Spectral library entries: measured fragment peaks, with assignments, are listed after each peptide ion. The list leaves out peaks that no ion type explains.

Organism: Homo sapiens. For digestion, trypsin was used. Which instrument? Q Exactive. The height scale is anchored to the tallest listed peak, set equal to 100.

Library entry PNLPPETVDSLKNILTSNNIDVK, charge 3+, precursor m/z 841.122
212.1031(100) b2
325.1873(33) b3
129.1024(27) y1-H2O
1099.0916(23) y20++
246.1810(13) y2
147.1129(10) y1
199.1808(9) int IL-CO
1003.5455(9) y9
1051.0626(7) y19++ iso1
184.1079(7) a2
890.4559(7) y8
639.3000(7) int PPETVD
361.2085(6) y3
1090.5839(5) y20-NH3++
200.1392(5) int NL-CO
1050.5686(5) y19++
130.0864(5) y1-NH3
227.1755(4) int IL
789.4211(4) y7
102.0555(4) E immonium
297.1934(4) a3
1230.6587(4) y11
733.0593(3) y20+++
201.1240(3) int TV
228.1344(3) int NL
1116.6195(3) y10
195.0765(3) b2-NH3
1155.6154(3) y21++
307.1771(3) b3-H2O
324.1572(3) int PPE
195.1136(2) int PP
Match probability: 99%

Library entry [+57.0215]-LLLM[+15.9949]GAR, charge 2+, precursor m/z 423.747
143.1178(100) a1
256.2016(51) a2
499.2978(43) y5-CH4SO
563.2964(38) y5
612.3824(17) y6-CH4SO
676.3805(15) y6
450.2119(11) y4
386.2144(8) y4-CH4SO
284.1967(7) b2
303.1768(7) y3
175.1189(5) y1
282.1518(2) y5++
158.0922(1) y1-NH3
171.1131(1) b1
286.1514(1) y3-NH3
Match probability: 90%

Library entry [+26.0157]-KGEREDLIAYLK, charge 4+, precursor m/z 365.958
371.1790(100) b6++
147.1127(86) y1
136.0754(60) Y immonium
362.6653(60) b6-NH3++
129.1022(58) y1-H2O
427.7206(55) b7++
494.2960(48) y4
130.0862(45) y1-NH3
260.1959(44) y2
423.2603(24) y3
419.2120(21) b7-NH3++
741.3519(15) b6
854.4297(14) b7
155.1169(7) b1
242.1866(6) y2-H2O
484.2679(5) b8++
Match probability: 85%